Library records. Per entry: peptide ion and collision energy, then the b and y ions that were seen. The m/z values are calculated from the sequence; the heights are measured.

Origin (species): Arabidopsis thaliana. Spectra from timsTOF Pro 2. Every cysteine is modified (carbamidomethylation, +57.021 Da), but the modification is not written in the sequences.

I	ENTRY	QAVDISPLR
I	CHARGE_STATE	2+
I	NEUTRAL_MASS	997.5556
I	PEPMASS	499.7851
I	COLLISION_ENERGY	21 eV
299.17 0.77 <b(3)>;
385.26 0.64 <y(3)>;
472.29 0.08 <y(4)>;
585.37 1.00 <y(5)>;
700.40 0.48 <y(6)>;
799.47 0.40 <y(7)>;
870.50 0.22 <y(8)>

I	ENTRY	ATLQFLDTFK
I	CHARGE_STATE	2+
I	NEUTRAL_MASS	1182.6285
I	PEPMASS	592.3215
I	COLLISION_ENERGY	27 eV
395.23 0.95 <y(3)>;
510.26 0.49 <y(4)>;
623.34 0.70 <y(5)>;
770.41 1.00 <y(6)>;
898.47 0.30 <y(7)>;
1011.55 0.59 <y(8)>

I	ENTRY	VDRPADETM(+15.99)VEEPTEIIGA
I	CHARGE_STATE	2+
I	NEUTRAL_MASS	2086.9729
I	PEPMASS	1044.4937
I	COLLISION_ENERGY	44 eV
654.32 0.73 <b(6)>;
700.39 1.00 <y(7)>;
783.36 0.47 <b(7)>;
829.43 0.38 <y(8)>;
884.41 0.79 <b(8)>;
958.47 0.29 <y(9)>;
1388.60 0.42 <b(12)>;
1485.65 0.38 <b(13)>

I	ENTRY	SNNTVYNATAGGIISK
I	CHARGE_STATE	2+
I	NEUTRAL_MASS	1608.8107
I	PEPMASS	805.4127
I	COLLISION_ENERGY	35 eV
316.13 0.87 <b(3)>;
460.31 0.92 <y(4)>;
516.24 0.49 <b(5)>;
574.36 0.61 <y(6)>;
645.39 0.35 <y(7)>;
746.44 0.81 <y(8)>;
817.48 0.80 <y(9)>;
864.38 0.41 <b(8)>;
931.52 0.44 <y(10)>;
1094.58 1.00 <y(11)>;
1193.65 0.89 <y(12)>;
1263.60 0.64 <b(13)>;
1294.70 0.80 <y(13)>

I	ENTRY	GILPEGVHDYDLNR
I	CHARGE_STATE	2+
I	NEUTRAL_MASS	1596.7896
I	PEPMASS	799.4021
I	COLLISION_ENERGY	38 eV
284.20 0.43 <b(3)>;
680.34 0.78 <y(5)>;
932.42 1.00 <y(7)>;
1088.51 0.50 <y(9)>;
1196.56 0.40 <b(11)>;
1314.61 0.78 <y(11)>

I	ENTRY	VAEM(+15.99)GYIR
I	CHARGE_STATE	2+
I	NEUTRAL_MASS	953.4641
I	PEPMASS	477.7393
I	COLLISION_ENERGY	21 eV
288.20 0.71 <y(2)>;
447.19 0.32 <b(4)>;
451.27 0.36 <y(3)>;
508.29 0.85 <y(4)>;
655.32 0.61 <y(5)>;
667.28 0.17 <b(6)>;
780.36 0.25 <b(7)>;
784.37 1.00 <y(6)>;
855.40 0.99 <y(7)>

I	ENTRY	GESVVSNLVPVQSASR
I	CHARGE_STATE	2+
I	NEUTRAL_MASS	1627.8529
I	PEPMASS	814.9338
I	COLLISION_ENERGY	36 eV
673.32 1.00 <b(7)>;
744.40 0.89 <y(7)>;
843.47 0.63 <y(8)>;
956.55 0.61 <y(9)>;
1157.63 0.69 <y(11)>;
1256.70 0.23 <y(12)>